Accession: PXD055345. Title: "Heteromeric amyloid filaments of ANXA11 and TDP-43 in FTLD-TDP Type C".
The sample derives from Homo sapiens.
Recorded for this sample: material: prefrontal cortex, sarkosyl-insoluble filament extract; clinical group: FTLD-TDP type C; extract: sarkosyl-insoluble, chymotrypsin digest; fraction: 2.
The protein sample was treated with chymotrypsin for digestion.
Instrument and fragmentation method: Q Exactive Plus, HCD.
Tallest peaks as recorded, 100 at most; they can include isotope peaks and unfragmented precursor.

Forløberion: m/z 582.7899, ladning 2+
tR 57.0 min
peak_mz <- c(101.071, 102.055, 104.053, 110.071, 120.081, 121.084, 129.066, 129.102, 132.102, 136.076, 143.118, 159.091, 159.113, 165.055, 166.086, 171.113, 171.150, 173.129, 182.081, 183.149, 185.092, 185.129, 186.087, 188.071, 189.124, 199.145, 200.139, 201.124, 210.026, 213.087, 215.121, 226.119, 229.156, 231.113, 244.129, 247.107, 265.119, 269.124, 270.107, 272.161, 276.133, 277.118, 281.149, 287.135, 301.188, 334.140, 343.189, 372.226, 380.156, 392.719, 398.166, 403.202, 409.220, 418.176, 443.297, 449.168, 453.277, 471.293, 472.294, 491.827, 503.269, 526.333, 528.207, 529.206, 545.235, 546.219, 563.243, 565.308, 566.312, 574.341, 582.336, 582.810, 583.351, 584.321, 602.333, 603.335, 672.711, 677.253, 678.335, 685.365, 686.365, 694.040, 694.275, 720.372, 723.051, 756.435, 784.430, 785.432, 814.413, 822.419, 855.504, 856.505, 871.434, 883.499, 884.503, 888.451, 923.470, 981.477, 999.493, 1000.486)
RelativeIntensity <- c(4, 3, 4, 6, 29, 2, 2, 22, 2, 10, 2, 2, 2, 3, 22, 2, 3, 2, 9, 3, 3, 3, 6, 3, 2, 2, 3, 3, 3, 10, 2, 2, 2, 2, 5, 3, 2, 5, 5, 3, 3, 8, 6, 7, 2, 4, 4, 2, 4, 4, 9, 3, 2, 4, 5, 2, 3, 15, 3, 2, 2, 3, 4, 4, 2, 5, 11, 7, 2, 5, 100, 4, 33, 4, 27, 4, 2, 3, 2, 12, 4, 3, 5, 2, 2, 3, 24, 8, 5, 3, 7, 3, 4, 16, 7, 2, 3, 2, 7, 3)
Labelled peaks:
mz,ion
166.086,y1 +F
563.243,y5
200.139,b2 +KA
301.188,b3 +T
372.226,b4 +A
471.293,b5 +V
602.333,b6 +M
814.413,b8 +PD
871.434,b9 +G
999.493,b10 +Q
276.133,y2-H2O
277.118,y2-NH3
334.140,y3-NH3
449.168,y4-NH3
545.235,y5-H2O
546.219,y5-NH3
453.277,b5-H2O
981.477,b10-H2O
443.297,a5
574.341,a6
226.119,int. ATA-H2O
244.129,int. ATA
270.107,int. PDG
272.161,int. TAV
398.166,int. PDGQ
403.202,int. TAVM
101.071,imm Q
104.053,imm M
120.081,imm F
121.084,imm F iso1
472.294,b5 iso1
603.335,b6 iso1
Leading candidate: KATAVMPDGQF
Probability: 99%
Modified residues: none
Mass error: +0.6 ppm
Matched intensity: 33%
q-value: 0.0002
Protein: Peroxiredoxin-1 (PRDX1, Q06830)
Location: 16-26
Measured neutral mass: 1163.565 Da
Order not shown by the fragments: K1-A2, P7-D8